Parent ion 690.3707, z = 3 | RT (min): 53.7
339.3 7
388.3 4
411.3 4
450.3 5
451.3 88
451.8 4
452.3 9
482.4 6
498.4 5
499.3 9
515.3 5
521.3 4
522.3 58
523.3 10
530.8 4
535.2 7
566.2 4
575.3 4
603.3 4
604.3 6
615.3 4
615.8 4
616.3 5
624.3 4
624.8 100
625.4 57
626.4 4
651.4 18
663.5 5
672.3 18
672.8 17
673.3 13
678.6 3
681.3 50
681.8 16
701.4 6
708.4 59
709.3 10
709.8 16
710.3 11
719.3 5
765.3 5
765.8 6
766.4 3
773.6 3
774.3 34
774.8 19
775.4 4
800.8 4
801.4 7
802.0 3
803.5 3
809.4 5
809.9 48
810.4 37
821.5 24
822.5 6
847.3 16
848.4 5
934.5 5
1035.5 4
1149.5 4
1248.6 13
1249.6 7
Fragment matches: y1 451.3 | y2 522.3 | y3 651.4 | y4 708.4 | y5 821.5 | y5²⁺ 411.3 | b2 535.2 | b5 847.3 | b6 934.5 | b7 1035.5 | b8 1149.5 | b8²⁺ 575.3 | b9 1248.6 | b9²⁺ 624.8 | b10²⁺ 681.3 | b11²⁺ 709.8 | b12²⁺ 774.3 | b13²⁺ 809.9 | y5-H2O 803.5 | b8-H2O²⁺ 566.2 | b9-H2O²⁺ 615.8 | b10-H2O²⁺ 672.3 | b12-H2O²⁺ 765.3 | b13-H2O²⁺ 800.8 | a3 604.3 | y2 13C 523.3 | y4 13C 709.3 | y5 13C 822.5 | b5 13C 848.4 | b9 13C 1249.6
Leading candidate: [+304.2071]-DDPSQSTNVLGEAK[+304.2071], almost certain
Molecular formula: C75[13C]14H147N19[15N]4O32
Mass error: -1.5 ppm
Share of listed intensity explained: 68%
Bonds covered: 10 of 13
Protein match: Immunoglobulin G-binding protein A (spa, P38507)
Protein's organism: Staphylococcus aureus
Measured neutral mass: 2068.090 Da

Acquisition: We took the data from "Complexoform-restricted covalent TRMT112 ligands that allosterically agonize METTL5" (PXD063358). Sampled organism(s): Homo sapiens. Sample details: strain: Ramos; material: cells; extract: streptavidin enrichment of probe-labelled proteins (protein-directed ABPP); method: TMT multiplex, MS3, Orbitrap; multiplexed conditions: DMSO or competitors FWG-1A, FWG-1B, FWG-2A, FWG-2B (50 µM, 3 h) followed by alkyne probes FWG-3A, FWG-3B, FWG-4A, FWG-4B (10 µM, 1 h); fraction: 04. Protein digestion was performed with trypsin. The technique used to fragment the peptides was CID. Fragment m/z values are accurate only to about 0.5.